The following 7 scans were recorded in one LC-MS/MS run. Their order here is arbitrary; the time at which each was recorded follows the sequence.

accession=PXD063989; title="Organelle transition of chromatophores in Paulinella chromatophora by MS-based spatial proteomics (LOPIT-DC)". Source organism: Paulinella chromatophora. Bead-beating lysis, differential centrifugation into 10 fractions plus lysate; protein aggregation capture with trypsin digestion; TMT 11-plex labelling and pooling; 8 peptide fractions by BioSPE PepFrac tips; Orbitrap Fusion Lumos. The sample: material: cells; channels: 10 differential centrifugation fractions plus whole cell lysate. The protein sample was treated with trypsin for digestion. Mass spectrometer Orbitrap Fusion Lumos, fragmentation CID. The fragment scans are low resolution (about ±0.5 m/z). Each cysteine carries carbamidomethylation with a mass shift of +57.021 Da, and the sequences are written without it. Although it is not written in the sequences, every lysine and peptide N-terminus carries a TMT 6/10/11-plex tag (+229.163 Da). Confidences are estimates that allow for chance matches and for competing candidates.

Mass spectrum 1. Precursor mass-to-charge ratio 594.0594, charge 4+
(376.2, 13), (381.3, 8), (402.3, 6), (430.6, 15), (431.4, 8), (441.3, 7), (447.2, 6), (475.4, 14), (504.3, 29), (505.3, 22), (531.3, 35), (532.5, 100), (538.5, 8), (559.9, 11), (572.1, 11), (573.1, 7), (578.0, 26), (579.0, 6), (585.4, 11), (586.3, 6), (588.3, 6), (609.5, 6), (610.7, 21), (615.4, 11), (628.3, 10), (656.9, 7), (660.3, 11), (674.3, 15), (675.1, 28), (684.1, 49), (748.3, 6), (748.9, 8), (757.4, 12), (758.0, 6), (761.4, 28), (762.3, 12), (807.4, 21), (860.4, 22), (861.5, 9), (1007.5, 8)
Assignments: 402.3 [y3] | 531.3 [y4] | 660.3 [y5] | 761.4 [y6] | 381.3 [y6++] | 559.9 [y7++] | 684.1 [y9++] | 757.4 [y10++] | 674.3 [b4] | 860.4 [b5] | 1007.5 [b6] | 578.0 [b7++] | 628.3 [b8++] | 610.7 [y8++ or y12+++] | 762.3 [y6 isotope] | 861.5 [b5 isotope]
Best match: DAEEWFFTKTEELNR (high, 99%)
RT: 100.4 min

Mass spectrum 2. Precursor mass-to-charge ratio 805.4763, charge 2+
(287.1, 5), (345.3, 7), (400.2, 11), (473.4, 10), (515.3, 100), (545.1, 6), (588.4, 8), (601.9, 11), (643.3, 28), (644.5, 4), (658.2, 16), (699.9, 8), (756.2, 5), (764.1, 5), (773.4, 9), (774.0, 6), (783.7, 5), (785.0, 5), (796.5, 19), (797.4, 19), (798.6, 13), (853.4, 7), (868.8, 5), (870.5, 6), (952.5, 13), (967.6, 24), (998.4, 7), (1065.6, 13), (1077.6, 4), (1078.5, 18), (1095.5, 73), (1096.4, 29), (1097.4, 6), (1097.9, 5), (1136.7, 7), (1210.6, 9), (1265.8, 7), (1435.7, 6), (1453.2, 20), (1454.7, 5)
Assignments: 345.3 [y3] | 545.1 [y5] | 658.2 [y6] | 870.5 [y8] | 967.6 [y9] | 1095.5 [y10] | 1210.6 [y11] | 287.1 [b1] | 400.2 [b2] | 515.3 [b3] | 643.3 [b4] | 952.5 [b7] | 1065.6 [b8] | 1136.7 [b9] | 1265.8 [b10] | 1435.7 [b12] | 1077.6 [y10-H2O] | 1078.5 [y10-NH3] | 796.5 [parent-H2O++] | 1096.4 [y10 isotope]
Best match: GLDQPIVIAEAVR (high, 99%)
RT: 94.6 min

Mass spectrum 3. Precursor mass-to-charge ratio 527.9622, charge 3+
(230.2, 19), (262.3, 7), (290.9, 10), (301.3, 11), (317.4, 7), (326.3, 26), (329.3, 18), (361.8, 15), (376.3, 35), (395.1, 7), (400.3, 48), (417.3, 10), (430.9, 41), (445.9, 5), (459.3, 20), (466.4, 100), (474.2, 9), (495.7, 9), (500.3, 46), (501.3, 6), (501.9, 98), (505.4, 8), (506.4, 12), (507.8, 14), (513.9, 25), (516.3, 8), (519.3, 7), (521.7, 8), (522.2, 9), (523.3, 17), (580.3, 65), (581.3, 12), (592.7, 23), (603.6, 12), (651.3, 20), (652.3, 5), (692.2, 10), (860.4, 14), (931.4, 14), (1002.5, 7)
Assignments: 376.3 [y1] | 523.3 [y2] | 262.3 [y2++] | 580.3 [y3] | 290.9 [y3++] | 651.3 [y4] | 326.3 [y4++] | 361.8 [y5++] | 445.9 [y7++] | 474.2 [y8++] | 522.2 [b2] | 692.2 [b4] | 395.1 [b5++] | 860.4 [b6] | 430.9 [b6++] | 931.4 [b7] | 466.4 [b7++] | 1002.5 [b8] | 501.9 [b8++] | 505.4 [y2-H2O] | 581.3 [y3 isotope] | 652.3 [y4 isotope]
Best match: EYIGPAAAGM(ox)K (high, 99%)
RT: 49.3 min

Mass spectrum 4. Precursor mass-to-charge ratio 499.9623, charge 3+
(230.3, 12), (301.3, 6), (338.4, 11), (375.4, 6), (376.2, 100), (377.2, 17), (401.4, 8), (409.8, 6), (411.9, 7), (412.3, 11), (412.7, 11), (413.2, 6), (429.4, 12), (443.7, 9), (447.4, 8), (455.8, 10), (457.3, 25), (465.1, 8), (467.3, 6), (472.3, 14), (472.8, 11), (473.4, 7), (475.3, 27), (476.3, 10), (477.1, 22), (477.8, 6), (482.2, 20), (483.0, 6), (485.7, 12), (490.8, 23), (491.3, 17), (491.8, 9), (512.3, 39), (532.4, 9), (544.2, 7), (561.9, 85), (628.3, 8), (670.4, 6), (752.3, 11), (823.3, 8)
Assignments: 376.2 [y1] | 475.3 [y2] | 338.4 [y4++] | 752.3 [b4] | 823.3 [b5] | 412.3 [b5++] | 477.1 [b6++] | 512.3 [b7++] | 457.3 [y2-H2O] | 476.3 [y2 isotope]
Best match: FEFVAEAVK (high, 99%)
RT: 98.6 min

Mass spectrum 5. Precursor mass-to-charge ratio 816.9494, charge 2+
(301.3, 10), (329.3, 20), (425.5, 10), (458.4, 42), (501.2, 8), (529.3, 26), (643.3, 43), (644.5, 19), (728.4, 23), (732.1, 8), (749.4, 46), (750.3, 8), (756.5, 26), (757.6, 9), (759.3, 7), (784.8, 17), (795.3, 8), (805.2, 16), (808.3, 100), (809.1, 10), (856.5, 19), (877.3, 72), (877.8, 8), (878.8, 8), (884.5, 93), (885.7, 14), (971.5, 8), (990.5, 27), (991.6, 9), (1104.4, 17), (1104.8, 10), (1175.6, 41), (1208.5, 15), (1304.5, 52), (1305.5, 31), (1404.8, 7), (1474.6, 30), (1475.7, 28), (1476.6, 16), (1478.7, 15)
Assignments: 425.5 [y3] | 749.4 [y6] | 877.3 [y8] | 990.5 [y9] | 1104.4 [y10] | 1175.6 [y11] | 1304.5 [y12] | 329.3 [b1] | 458.4 [b2] | 529.3 [b3] | 643.3 [b4] | 756.5 [b5] | 884.5 [b7] | 1208.5 [b10] | 732.1 [y6-NH3] | 795.3 [b6-H2O] | 301.3 [a1] | 501.2 [a3] | 728.4 [a5] | 856.5 [a7] | 808.3 [parent-H2O++] | 644.5 [b4 isotope] | 750.3 [y6 isotope] | 757.6 [b5 isotope] | 885.7 [b7 isotope] | 991.6 [y9 isotope] | 1305.5 [y12 isotope]
Best match: VEANIGAPQVSYR (high, 99%)
RT: 62.6 min

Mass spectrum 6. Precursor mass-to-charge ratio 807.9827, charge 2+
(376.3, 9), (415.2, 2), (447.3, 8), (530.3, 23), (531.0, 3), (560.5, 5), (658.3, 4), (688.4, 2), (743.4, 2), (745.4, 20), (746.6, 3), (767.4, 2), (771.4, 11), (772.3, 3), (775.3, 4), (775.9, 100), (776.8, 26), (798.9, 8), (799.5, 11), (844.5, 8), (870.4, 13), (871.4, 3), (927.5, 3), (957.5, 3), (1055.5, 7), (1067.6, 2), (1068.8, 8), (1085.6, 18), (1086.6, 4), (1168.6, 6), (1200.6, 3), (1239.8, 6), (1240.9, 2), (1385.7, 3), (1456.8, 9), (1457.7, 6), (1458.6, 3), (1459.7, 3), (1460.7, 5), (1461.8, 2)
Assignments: 376.3 [y1] | 447.3 [y2] | 560.5 [y3] | 688.4 [y4] | 745.4 [y5] | 844.5 [y6] | 957.5 [y7] | 1085.6 [y8] | 1200.6 [y9] | 415.2 [b2] | 530.3 [b3] | 658.3 [b4] | 771.4 [b5] | 870.4 [b6] | 927.5 [b7] | 1055.5 [b8] | 1168.6 [b9] | 1239.8 [b10] | 1067.6 [y8-H2O] | 1068.8 [y8-NH3] | 798.9 [parent-H2O++] | 746.6 [y5 isotope] | 772.3 [b5 isotope] | 871.4 [b6 isotope] | 1086.6 [y8 isotope] | 1240.9 [b10 isotope]
Best match: GQDQLVGQIAK (high, 99%)
RT: 61.7 min

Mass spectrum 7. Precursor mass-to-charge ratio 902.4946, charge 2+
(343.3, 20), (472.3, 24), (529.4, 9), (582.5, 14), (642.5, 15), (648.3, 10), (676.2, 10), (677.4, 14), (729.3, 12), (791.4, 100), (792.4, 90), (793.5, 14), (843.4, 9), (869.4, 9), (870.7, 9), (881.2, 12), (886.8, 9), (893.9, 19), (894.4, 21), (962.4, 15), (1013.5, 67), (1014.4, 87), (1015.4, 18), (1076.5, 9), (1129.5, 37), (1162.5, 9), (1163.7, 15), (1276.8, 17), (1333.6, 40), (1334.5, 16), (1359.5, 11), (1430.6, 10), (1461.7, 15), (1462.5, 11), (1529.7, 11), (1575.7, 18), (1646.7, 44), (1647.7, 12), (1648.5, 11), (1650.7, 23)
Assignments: 642.5 [y6] | 729.3 [y7] | 843.4 [y8] | 1013.5 [y10] | 1461.7 [y14] | 343.3 [b1] | 472.3 [b2] | 529.4 [b3] | 676.2 [b4] | 791.4 [b5] | 1162.5 [b9] | 648.3 [a4] | 894.4 [parent-NH3++] | 1462.5 [y14 isotope]
Best match: LEGFDLGNSPVAVTR (high, 99%)
RT: 99.4 min